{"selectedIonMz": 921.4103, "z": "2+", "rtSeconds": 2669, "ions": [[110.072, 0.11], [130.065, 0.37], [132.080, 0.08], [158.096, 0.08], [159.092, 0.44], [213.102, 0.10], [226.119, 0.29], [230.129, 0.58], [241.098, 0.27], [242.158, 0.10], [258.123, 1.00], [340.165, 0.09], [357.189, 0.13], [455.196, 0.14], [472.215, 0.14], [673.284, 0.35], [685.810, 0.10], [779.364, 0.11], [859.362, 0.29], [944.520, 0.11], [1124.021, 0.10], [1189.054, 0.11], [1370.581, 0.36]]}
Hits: {"WAVDPQNTAWSNDDSK[Label:13C(6)15N(2)]": 0.90}
Chemical formula: C73[13C]6H112N20[15N]2O29
Theoretical neutral mass: 1840.8108 Da
Matched intensity: 69%
Backbone bonds with an ion: 6 of 15
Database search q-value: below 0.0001
Organism: Homo sapiens
Neutral mass: 1840.806 Da
Peak annotations: 242.158 is y2, 673.284 is y6, 859.362 is y7, 1370.581 is y12, 685.810 is y12^2, 258.123 is b2, 357.189 is b3, 472.215 is b4, 230.129 is a2, 226.119 is int. PQ, 159.092 is immonium W

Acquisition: Sample from Homo sapiens. Conditions of this sample: strain: HEK293T; material: nuclear extract pull-down; extract: mononucleosome pull-down, in-gel digest; bait: H2AK119ub1 mononucleosome and unmodified H2A mononucleosome mixed. The enzyme used for digestion was trypsin. Fragmentation was carried out by HCD, with Q Exactive as the instrument.